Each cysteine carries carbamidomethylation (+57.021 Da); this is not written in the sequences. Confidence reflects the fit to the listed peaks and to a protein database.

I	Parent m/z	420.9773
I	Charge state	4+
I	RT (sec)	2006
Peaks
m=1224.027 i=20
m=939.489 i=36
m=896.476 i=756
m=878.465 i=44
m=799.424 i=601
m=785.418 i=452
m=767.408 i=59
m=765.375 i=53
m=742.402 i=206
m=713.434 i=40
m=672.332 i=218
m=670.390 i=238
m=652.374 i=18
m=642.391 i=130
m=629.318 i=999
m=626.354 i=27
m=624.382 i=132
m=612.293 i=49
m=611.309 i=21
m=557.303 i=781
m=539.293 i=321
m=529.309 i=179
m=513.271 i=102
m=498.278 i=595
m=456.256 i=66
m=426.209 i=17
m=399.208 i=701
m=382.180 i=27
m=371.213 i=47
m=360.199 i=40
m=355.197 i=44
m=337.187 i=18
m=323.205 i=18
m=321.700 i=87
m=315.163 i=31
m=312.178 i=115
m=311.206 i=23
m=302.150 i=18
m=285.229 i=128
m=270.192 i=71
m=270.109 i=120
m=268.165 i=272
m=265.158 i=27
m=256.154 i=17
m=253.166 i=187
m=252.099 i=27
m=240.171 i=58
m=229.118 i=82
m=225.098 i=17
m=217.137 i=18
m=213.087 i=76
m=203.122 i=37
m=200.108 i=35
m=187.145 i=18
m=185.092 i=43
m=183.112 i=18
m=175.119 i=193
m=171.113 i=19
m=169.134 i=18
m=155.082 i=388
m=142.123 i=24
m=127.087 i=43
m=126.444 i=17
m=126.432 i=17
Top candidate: IREGTLDPGIMVSHR
Certainty: 99%
Mods: none; Error: +1.4 ppm; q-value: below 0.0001; Protein: Alcohol dehydrogenase-like N-terminal domain-containing protein (SMACR_05859, A0A8S8ZFX1); Organism: Sordaria macrospora; Residues the ladder does not order: I1-R2, E3-G4
Fragment matches: b2-NH3 2+ 127.087 | PG internal 155.082 | GI internal 171.113 | y1 175.119 | DP-CO internal 185.092 | y3 2+ 200.108 | DP internal 213.087 | SH internal 225.098 | LD internal 229.118 | b2-NH3 253.166 | PGI internal 268.165 | DPG internal 270.109 | b2 270.192 | y2 312.178 | y5 2+ 315.163 | y3-NH3 382.180 | y3 399.208 | b4 456.256 | y4 498.278 | a5 529.309 | b5-H2O 539.293 | b5 557.303 | y5-H2O 611.309 | y5-NH3 612.293 | y5 629.318 | a6 642.391 | b6-H2O 652.374 | b6 670.390 | y6 742.402 | b7-H2O 767.408 | b7 785.418 | y7 799.424 | y8-H2O 878.465 | y8 896.476 | b9 939.489

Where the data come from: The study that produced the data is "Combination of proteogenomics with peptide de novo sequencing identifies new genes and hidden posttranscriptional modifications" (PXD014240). The sample analysed here came from Sordaria macrospora. Experimental condition: strain: R19027 (wild type); genotype: wild type; genome: PRJNA391581; material: mycelium; time: 7 days; medium: BMM liquid medium; method: trypsin digestion, pH 8. Cleavage enzyme: trypsin.